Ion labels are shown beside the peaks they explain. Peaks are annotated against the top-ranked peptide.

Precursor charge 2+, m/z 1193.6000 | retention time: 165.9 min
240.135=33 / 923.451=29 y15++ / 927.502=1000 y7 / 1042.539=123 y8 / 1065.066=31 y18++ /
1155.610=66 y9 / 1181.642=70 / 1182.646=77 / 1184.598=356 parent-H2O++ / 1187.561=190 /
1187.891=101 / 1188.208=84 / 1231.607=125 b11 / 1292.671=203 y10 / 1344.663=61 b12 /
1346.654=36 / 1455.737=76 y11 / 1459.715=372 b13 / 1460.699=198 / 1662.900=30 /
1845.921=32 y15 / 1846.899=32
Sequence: EQLGISTTTYHLDPEYLHIR - very likely, 90%
Monoisotopic mass: 2385.1965 Da; Precursor mass error: -4.6 ppm; Bonds covered: 7 of 19; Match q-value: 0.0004; Measured neutral mass: 2385.185 Da

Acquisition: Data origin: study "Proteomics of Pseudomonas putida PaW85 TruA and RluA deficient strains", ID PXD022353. Sampled organism(s): Pseudomonas putida KT2440. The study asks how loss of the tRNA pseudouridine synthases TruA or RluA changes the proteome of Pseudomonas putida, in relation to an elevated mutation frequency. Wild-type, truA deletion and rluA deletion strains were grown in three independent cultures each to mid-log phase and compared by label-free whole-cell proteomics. Recorded for this sample: strain: PaW85 (KT2440 isogenic); material: whole cells; genotype: wild type; medium: M9 glucose + casamino acids; time: mid-log phase. Proteins were cut into peptides with trypsin. These spectra were measured on LTQ Orbitrap XL.